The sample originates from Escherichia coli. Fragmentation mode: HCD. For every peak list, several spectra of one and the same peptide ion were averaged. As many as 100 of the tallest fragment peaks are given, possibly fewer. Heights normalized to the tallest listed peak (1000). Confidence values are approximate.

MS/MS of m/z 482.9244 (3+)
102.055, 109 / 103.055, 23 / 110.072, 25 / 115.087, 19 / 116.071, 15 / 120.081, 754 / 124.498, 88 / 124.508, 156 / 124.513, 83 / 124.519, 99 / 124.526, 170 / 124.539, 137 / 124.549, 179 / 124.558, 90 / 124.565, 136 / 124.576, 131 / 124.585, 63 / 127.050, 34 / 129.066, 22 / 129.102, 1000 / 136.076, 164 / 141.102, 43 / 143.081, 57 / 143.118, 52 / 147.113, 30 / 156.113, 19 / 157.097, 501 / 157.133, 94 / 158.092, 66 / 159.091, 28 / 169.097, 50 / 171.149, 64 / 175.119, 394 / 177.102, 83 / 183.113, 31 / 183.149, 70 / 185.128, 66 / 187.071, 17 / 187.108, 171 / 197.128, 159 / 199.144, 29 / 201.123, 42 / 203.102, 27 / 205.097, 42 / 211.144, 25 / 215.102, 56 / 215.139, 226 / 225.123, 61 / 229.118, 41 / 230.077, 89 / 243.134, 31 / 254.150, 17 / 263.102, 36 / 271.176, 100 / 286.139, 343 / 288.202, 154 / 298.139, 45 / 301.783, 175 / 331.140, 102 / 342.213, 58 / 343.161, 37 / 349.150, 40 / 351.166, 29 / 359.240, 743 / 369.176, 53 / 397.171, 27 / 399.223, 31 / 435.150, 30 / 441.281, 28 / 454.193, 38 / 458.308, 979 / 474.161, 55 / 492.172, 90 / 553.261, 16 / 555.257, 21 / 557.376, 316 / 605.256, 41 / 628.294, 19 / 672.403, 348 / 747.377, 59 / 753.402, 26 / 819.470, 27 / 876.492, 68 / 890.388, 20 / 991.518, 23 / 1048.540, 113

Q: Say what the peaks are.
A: 175.119 y1 | 288.202 y2 | 359.240 y3 | 458.308 y4 | 557.376 y5 | 672.403 y6 | 819.470 y7 | 876.492 y8 | 991.518 y9 | 1048.540 y10 | 157.097 b2 | 286.139 b3 | 399.223 b4 | 628.294 b7 | 890.388 b9 | 158.092 y1-NH3 | 271.176 y2-NH3 | 342.213 y3-NH3 | 441.281 y4-NH3 | 553.261 b6-H2O | 129.102 a2 | 157.133 internal AL-CO | 171.149 internal VV-CO | 177.102 internal GF-CO | 185.128 internal AL | 187.108 internal DV-CO | 199.144 internal VV | 201.123 internal VE-CO | 205.097 internal GF | 215.102 internal DV | 215.139 internal EI-CO | 225.123 internal EI-H2O | 229.118 internal VE | 230.077 internal GDG | 243.134 internal EI | 263.102 internal FD | 343.161 internal IGDG | 435.150 internal DGFD | 102.055 imm(E) | 120.081 imm(F)

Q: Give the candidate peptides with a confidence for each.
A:
1. GVEIGDGFDVVALR [99%]

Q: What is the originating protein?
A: Chorismate synthase (aroC, P12008), residues 242 to 255.

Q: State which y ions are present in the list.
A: y1, y2, y3, y4, y5, y6, y7, y8, y9 and y10.

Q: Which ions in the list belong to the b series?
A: b2, b3, b4, b7 and b9.

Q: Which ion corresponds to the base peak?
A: At m/z 129.102: a2, corresponding to the first 2 residues (GV), charge 1+, minus CO.